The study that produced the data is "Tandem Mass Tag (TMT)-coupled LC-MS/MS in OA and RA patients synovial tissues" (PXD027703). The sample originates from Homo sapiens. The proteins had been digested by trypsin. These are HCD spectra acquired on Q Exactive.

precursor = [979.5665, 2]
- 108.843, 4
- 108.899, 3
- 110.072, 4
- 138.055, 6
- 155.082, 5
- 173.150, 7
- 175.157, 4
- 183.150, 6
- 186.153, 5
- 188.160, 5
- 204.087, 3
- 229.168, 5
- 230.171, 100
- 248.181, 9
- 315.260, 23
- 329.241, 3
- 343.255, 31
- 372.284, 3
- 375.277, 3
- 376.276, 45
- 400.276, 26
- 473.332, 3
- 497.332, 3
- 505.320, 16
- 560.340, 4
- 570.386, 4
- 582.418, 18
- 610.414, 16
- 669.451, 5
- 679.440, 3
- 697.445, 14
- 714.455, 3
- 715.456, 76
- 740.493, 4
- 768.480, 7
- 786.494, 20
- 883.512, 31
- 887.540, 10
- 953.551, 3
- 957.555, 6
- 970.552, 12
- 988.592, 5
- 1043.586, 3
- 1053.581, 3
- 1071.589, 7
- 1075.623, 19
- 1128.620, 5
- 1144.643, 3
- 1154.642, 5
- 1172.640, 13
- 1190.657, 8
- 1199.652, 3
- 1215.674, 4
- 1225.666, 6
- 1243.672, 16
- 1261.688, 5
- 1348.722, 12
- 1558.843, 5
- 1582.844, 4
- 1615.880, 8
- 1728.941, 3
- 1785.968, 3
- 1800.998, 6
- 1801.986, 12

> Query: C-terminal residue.
That is lysine (K).

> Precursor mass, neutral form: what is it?
That works out to 1957.118 Da: (m/z − 1.00728) × 2.

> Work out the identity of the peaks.
376.28: y1, 505.32: y2, 715.46: y4, 786.49: y5, 887.54: y6, 988.59: y7, 1075.62: y8, 1190.66: y9, 1261.69: y10, 1348.72: y11, 1558.84: y13, 1615.88: y14, 343.26: b1, 400.28: b2, 497.33: b3, 610.41: b4, 697.45: b5, 768.48: b6, 883.51: b7, 970.55: b8, 1071.59: b9, 1172.64: b10, 1243.67: b11, 1582.84: b14, 679.44: b5-H2O, 1053.58: b9-H2O, 1225.67: b11-H2O, 315.26: a1, 372.28: a2, 582.42: a4, 669.45: a5, 740.49: a6, 1144.64: a10, 1215.67: a11, 155.08: int GP, 230.17: tag ion

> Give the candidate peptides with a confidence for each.
[TMT6plex]-LGPISADSTTAPLEK[TMT6plex] - 99%